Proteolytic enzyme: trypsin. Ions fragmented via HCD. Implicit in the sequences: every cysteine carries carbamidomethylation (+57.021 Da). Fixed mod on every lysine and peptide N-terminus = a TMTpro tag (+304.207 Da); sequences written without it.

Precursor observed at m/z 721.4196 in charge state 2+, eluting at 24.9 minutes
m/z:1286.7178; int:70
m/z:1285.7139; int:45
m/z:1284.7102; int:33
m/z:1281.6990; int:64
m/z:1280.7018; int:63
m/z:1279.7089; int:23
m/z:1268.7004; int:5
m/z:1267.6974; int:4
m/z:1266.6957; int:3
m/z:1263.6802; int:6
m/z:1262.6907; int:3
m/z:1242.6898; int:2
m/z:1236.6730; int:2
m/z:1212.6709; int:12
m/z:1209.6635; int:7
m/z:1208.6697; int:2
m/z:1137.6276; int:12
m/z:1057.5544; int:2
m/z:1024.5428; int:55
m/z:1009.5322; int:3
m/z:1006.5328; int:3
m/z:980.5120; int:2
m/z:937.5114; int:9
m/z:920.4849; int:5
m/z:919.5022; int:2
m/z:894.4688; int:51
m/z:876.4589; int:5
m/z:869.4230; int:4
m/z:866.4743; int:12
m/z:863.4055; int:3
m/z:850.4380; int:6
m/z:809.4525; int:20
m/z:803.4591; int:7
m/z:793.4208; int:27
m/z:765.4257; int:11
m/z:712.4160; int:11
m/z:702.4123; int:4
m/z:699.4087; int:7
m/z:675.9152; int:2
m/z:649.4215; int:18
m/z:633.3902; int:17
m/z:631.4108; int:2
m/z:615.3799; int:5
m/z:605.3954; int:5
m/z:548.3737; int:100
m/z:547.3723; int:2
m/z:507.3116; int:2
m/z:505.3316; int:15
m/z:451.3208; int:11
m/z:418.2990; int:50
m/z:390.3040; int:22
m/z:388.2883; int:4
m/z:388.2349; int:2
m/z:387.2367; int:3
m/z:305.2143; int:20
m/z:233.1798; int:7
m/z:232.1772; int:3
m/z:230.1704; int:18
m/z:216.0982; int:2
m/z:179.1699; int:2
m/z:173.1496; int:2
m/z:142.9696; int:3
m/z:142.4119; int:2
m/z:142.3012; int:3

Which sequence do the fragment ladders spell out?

The neutral mass calculated from the precursor m/z 721.4196 and charge 2+ is 1440.825 Da.

From a start of water plus a proton (19.018), the y ions read from the C-terminal end:
y1 451.3208: +432.3030 = K(+304.21)
y2 548.3737: +97.0529 = P
y3 649.4215: +101.0478 = T
y4 809.4525: +160.0310 = C(+57.02)
y5 937.5114: +128.0589 = Q
y6 1024.5428: +87.0314 = S
Step from the last y ion to MH+: 417.29 = L/I with the terminal +304.21

Series: b; read from: N-terminus; start: a proton (1.007):
b1 418.2990: +417.2917 = L/I with the terminal +304.21
b2 505.3316: +87.0326 = S
b3 633.3902: +128.0586 = Q
b4 793.4208: +160.0306 = C(+57.02)
b5 894.4688: +101.0480 = T
The whole peptide (MH+ - H2O) lies 529.35 above the last b ion, matching a gap (could be K(+304.21) + P, in either order)

ISQCTPK, calculated mass 1440.826 Da, is the peptide that was matched. These steps cannot tell L from I.

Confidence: 99%
What each peak is:
- 548.3737: y2
- 1024.5428: y6
- 894.4688: b5
- 418.2990: b1
- 793.4208: b4
- 390.3040: a1
- 809.4525: y4
- 305.2143: intact tag
- 649.4215: y3
- 633.3902: b3
- 505.3316: b2
- 866.4743: a5
- 451.3208: y1
- 765.4257: a4
- 712.4160: parent-H2O++
- 937.5114: y5
- 605.3954: a3
- 876.4589: b5-H2O
- 615.3799: b3-H2O
- 920.4849: y5-NH3
- 1006.5328: y6-H2O
- 919.5022: y5-H2O
- 216.0982: int(SQ)
- 631.4108: y3-H2O